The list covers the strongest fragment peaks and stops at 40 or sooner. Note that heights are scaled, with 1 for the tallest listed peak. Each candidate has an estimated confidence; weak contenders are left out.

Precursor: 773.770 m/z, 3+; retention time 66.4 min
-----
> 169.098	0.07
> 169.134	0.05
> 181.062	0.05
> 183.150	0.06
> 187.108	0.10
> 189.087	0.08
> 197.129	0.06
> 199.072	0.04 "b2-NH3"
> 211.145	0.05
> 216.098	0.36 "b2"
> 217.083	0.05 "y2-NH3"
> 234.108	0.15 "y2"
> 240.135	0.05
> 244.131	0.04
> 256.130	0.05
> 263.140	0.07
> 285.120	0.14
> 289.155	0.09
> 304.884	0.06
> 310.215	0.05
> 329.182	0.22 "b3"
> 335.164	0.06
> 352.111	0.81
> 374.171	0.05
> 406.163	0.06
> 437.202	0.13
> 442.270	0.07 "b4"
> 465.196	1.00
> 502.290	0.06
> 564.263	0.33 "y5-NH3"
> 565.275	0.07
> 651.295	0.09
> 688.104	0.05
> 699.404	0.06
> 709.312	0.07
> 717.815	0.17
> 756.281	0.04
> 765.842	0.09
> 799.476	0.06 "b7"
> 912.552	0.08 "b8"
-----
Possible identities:
  SQLIKTQLQLNEKLTFLSTN 90%
PTMs: none
Formula: C103H175N27O33
Calculated mass: 2318.2846 Da
Cleavages seen: 6 of 19
From protein: Eukaryotic translation initiation factor 3 subunit F (HERILL_LOCUS13140, A0A7R8V222)
Residues: 261-280
Stretches of unproven order: S1-Q2, K5-Q7, Q9-S18, T19-N20

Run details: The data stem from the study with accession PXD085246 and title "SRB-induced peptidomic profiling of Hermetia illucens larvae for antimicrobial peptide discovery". The sample is from Hermetia illucens. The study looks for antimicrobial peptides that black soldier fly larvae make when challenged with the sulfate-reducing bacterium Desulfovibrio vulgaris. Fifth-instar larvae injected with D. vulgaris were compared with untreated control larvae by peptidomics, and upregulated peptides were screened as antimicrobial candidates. The sample: material: whole larvae; time: fifth-instar larvae, 24 h after challenge; treatment: untreated control; extract: 8 M urea lysate, ultrafiltration filtrate (peptides). No protease was added before measurement. Run on Q Exactive HF-X, fragmented with HCD.